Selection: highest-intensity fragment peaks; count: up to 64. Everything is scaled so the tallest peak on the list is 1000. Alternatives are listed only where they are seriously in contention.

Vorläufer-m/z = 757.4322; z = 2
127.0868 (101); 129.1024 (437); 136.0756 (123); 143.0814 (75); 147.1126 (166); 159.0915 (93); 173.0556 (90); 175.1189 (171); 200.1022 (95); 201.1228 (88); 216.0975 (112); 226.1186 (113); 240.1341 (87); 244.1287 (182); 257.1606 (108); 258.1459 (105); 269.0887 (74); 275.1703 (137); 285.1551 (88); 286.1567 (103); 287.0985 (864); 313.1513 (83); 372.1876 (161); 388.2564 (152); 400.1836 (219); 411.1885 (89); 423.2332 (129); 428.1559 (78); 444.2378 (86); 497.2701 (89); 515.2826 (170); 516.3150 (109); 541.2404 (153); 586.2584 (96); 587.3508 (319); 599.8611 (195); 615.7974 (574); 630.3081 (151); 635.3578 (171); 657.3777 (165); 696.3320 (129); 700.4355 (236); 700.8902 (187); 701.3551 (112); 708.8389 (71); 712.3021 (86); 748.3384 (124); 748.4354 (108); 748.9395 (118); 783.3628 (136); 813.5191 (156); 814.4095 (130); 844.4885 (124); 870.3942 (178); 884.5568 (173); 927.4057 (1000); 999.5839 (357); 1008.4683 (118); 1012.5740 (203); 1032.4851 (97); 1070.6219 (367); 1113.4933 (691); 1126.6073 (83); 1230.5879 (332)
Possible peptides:
#1 LSDKADALIAQLQK 0.99
PTMs: none | Chemical formula: C66H116N18O22 | Explained intensity: 35% | Bond coverage: 13 of 13 | Precursor neutral mass: 1512.850 Da | Residues the ladder does not order: none
Ions assigned:
127.0868 (101) (?); 129.1024 (437) (y1-H2O); 136.0756 (123) (?); 143.0814 (75) (?); 147.1126 (166) (y1); 159.0915 (93) (?); 173.0556 (90) (?); 175.1189 (171) (?); 200.1022 (95) (?); 201.1228 (88) (b2); 216.0975 (112) (?); 226.1186 (113) (?); 240.1341 (87) (?); 244.1287 (182) (?); 257.1606 (108) (y2-H2O); 258.1459 (105) (y2-NH3); 269.0887 (74) (?); 275.1703 (137) (y2); 285.1551 (88) (?); 286.1567 (103) (?); 287.0985 (864) (?); 313.1513 (83) (?); 372.1876 (161) (?); 388.2564 (152) (y3); 400.1836 (219) (?); 411.1885 (89) (?); 423.2332 (129) (?); 428.1559 (78) (?); 444.2378 (86) (?); 497.2701 (89) (b5-H2O); 515.2826 (170) (b5); 516.3150 (109) (y4); 541.2404 (153) (?); 586.2584 (96) (?); 587.3508 (319) (y5); 599.8611 (195) (y11 2+); 615.7974 (574) (?); 630.3081 (151) (b6); 635.3578 (171) (?); 657.3777 (165) (y12 2+); 696.3320 (129) (?); 700.4355 (236) (y6); 700.8902 (187) (y13 2+); 701.3551 (112) (?); 708.8389 (71) (?); 712.3021 (86) (?); 748.3384 (124) (?); 748.4354 (108) (parent-H2O 2+); 748.9395 (118) (parent-H2O 2+ isotope); 783.3628 (136) (?); 813.5191 (156) (y7); 814.4095 (130) (?); 844.4885 (124) (?); 870.3942 (178) (?); 884.5568 (173) (y8); 927.4057 (1000) (?); 999.5839 (357) (y9); 1008.4683 (118) (?); 1012.5740 (203) (?); 1032.4851 (97) (?); 1070.6219 (367) (y10); 1113.4933 (691) (?); 1126.6073 (83) (b11); 1230.5879 (332) (?)

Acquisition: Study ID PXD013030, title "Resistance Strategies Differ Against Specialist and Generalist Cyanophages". The sample: organism: Synechococcus; treatment: cyanophage infection. Enzymatic digestion was performed using trypsin. Instrument: Q Exactive, HCD.